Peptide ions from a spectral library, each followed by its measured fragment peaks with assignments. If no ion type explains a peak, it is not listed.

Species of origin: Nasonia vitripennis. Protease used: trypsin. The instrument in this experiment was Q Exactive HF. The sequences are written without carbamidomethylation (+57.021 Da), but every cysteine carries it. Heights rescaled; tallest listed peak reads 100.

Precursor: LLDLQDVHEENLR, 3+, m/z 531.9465
110.072	27	imm(H)
175.119	39	y1+
199.180	100	a2+
227.175	26	b2+
399.195	21	y6++
561.269	16	y9-H2O++
561.764	18	y9-NH3++
626.818	25	y10++
660.330	28	y5+
684.332	57	y11++
740.875	22	y12++
797.390	53	y6+
896.459	18	y7+
1011.484	31	y8+
Confidence in the match: 99%

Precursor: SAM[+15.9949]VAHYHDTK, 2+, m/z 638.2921
110.071	13	imm(H)
129.102	79	y1-H2O+
130.087	10	y1-NH3+
131.082	11	a2+
147.113	37	y1+
159.076	17	b2+
230.151	13	y2-H2O+
248.161	100	y2+
306.111	32	b3+
363.187	19	y3+
405.180	12	b4+
500.248	11	y4+
606.298	61	p-CH4SO++
663.322	11	y5+
800.357	22	y6+
871.410	62	y7+
964.421	19	b9-CH4SO+
970.469	30	y8+
1028.430	34	b9+
Confidence in the match: 99%

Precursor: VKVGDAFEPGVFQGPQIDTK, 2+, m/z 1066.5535
228.170	13	b2+
248.160	21	y2+
327.237	9	b3+
363.187	13	y3+
476.271	6	y4+
499.292	9	b5+
570.320	6	b6+
701.386	13	y6+
717.395	9	b7+
758.403	28	y7+
828.423	6	b8-H2O+
846.435	50	b8+
869.438	8	y8-NH3+
886.458	7	y8+
1033.531	21	y9+
1057.543	5	p-H2O++
1058.047	9	p-NH3++
1099.581	14	b11+
1189.615	6	y11+
1246.658	7	b12+
1268.659	6	y12-H2O+
1269.638	7	y12-NH3+
1286.671	100	y12+
1374.705	9	b13+
1397.688	8	y13-H2O+
1415.711	17	y13+
1431.727	5	b14+
1562.772	13	y14+
1633.805	10	y15+
1805.884	11	y17+
1884.969	8	b18+
1904.937	6	y18+
Confidence in the match: 99%

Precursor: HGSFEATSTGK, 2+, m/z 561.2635
84.081	46	imm(K-NH3)
102.056	10	imm(E)
110.071	100	imm(H)
129.102	95	y1-H2O+
130.086	8	y1-NH3+
147.112	36	y1+
195.088	43	b2+
204.134	31	y2+
305.184	10	y3+
392.210	7	y4+
552.258	30	p-H2O++
564.295	8	y6+
984.456	30	y10+
Confidence in the match: 99%

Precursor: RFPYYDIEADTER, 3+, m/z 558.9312
120.081	51	imm(F)
136.076	100	imm(Y)
175.119	43	y1+
405.209	21	y3+
520.235	18	y4+
564.294	30	b4+
591.272	42	y5+
842.382	80	b6+
Confidence in the match: 99%